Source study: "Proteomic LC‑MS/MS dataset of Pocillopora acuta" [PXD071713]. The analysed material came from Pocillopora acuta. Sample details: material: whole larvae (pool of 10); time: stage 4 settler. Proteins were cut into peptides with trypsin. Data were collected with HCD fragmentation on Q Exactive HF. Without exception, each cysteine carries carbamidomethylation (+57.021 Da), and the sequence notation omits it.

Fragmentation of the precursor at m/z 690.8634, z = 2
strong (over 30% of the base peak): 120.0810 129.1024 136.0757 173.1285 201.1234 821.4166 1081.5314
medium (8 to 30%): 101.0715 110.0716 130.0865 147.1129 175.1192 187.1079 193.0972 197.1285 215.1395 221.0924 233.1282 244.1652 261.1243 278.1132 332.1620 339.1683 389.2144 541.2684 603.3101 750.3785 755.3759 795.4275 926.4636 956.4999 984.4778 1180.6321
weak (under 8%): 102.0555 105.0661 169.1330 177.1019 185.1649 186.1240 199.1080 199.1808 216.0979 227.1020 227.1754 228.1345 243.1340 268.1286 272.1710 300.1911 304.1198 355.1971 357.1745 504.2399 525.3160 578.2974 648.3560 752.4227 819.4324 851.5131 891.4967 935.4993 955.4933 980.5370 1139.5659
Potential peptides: {"TVVPYAFVDVDR": 0.99}
Modified residues: none | Calculated mass: 1379.7085 Da | Precursor error: +2.7 ppm | Share of listed intensity explained: 59% | Bonds covered: 9 of 11 | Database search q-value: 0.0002 | From protein: Sortilin-related receptor (PMEA_00004050, A0AAU9WHT0) | Protein positions: 772-783 | Order taken from the database: T1-V2, V10-D11
Explained peaks: 120.0810 Imm-F, 136.0757 Imm-Y, 169.1330 int VP-CO, 173.1285 a(2), 175.1192 y(1), 197.1285 int VP, 201.1234 b(2), 233.1282 int PY-CO, 261.1243 int PY, 300.1911 b(3), 332.1620 int PYA, 389.2144 y(3), 504.2399 y(4), 541.2684 y(9)++, 578.2974 int PYAFV, 603.3101 y(5), 750.3785 y(6), 821.4166 y(7), 984.4778 y(8), 1081.5314 y(9)